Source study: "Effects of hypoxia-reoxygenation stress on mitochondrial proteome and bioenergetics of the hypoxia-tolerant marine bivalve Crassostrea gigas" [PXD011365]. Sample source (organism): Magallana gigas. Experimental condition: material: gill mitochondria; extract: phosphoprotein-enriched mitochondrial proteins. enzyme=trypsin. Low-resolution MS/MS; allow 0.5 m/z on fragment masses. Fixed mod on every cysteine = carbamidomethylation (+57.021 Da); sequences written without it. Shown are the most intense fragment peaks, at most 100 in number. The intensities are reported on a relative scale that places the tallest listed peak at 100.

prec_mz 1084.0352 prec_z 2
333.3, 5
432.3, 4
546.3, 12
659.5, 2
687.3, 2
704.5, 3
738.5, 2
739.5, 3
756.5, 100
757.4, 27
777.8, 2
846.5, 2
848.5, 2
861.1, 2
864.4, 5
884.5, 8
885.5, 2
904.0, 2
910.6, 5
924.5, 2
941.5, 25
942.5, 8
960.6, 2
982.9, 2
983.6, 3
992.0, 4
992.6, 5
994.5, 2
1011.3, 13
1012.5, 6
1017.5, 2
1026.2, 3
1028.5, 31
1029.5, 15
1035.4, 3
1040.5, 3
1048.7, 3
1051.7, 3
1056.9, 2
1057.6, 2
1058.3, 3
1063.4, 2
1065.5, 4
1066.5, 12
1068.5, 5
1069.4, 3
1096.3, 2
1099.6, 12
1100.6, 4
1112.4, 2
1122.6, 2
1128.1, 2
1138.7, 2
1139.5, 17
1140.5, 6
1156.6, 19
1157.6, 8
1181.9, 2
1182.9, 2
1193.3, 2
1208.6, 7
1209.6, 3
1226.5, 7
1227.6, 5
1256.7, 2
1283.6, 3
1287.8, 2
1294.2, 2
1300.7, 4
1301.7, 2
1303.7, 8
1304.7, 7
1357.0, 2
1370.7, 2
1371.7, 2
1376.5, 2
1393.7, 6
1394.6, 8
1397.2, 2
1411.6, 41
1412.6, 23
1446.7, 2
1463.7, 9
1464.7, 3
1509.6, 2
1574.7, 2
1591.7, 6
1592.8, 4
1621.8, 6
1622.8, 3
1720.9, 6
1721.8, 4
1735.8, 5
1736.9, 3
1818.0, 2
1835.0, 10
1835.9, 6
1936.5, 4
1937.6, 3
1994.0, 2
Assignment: IAYVEQCFGASGQPLNVTGR (high, 99%)
PTMs: only the fixed ones; Molecular formula: C94H147N27O30S; Calculated monoisotopic mass: 2166.0528 Da; Error: +1.4 ppm; Share of listed intensity explained: 81%; Bond coverage: 15 of 19; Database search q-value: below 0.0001; Residues whose order the peaks leave open: I1-A2, P14-L15, T18-R20
Fragment ions: y4 = 432.3, y5 = 546.3, b6-NH3 = 687.3, b6 = 704.5, y7-H2O = 738.5, y7 = 756.5, y7 M+1 = 757.4, b7 = 864.4, y8 = 884.5, y8 M+1 = 885.5, y17^2 = 910.6, y9 = 941.5, y9 M+1 = 942.5, y18^2 = 992.0, b8 = 1011.3, b8 M+1 = 1012.5, y10 = 1028.5, y10 M+1 = 1029.5, a9 = 1040.5, b9 = 1068.5, b9 M+1 = 1069.4, y11 = 1099.6, y11 M+1 = 1100.6, b10-NH3 = 1122.6, b10 = 1139.5, b10 M+1 = 1140.5, y12 = 1156.6, y12 M+1 = 1157.6, b11-H2O = 1208.6, b11 = 1226.5, b11 M+1 = 1227.6, b12 = 1283.6, y13 = 1303.7, y13 M+1 = 1304.7, b13-H2O = 1393.7, b13-NH3 = 1394.6, b13 = 1411.6, b13 M+1 = 1412.6, y14 = 1463.7, y14 M+1 = 1464.7, y15 = 1591.7, y15 M+1 = 1592.8, b15 = 1621.8, b15 M+1 = 1622.8, y16 = 1720.9, y16 M+1 = 1721.8, b16 = 1735.8, b16 M+1 = 1736.9, b17 = 1835.0, b17 M+1 = 1835.9